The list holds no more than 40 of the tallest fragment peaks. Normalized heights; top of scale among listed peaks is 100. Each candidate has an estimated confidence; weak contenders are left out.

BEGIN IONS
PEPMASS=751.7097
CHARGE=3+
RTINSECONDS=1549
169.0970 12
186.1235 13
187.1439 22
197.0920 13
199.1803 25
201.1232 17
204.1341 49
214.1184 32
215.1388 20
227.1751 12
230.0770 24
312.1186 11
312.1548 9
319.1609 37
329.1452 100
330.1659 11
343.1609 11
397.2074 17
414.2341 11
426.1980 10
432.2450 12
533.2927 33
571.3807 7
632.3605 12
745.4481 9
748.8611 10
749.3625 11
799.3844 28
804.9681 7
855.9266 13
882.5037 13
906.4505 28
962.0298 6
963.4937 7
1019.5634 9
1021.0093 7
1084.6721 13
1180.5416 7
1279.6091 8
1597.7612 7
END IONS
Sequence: VNDITLTSTC(cam)EHHLVTIDGK
Probability correct: 99%
Precursor mass error: -1.5 ppm
Matched intensity: 80%
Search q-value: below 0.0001
Organism: Aliivibrio salmonicida
Precursor neutral mass: 2252.107 Da
Fragment annotation:
y2+	204.1341
y3+	319.1609
y4+	432.2450
y5+	533.2927
y6+	632.3605
y7+	745.4481
y8+	882.5037
y9+	1019.5634
y13++	748.8611
y14+	1597.7612
y14++	799.3844
y15++	855.9266
y16++	906.4505
b2+	214.1184
b3+	329.1452
y4-H2O+	414.2341
b2-NH3+	197.0920
b3-NH3+	312.1186
a2+	186.1235
internal IT-CO	187.1439
internal VT	201.1232
internal IT	215.1388
internal ND	230.0770
internal DIT-H2O	312.1548
internal DIT	330.1659
internal NDI	343.1609
y13++ isotope	749.3625

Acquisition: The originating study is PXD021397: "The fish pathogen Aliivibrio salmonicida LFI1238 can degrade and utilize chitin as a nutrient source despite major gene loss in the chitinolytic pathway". Organism(s): Aliivibrio salmonicida LFI1238. Recorded for this sample: strain: LFI1238; medium: minimal medium with 1% beta-chitin as sole carbon source; time: mid-exponential phase. Enzymatic digestion was performed using trypsin. The instrument was Q Exactive, and the fragmentation method was HCD.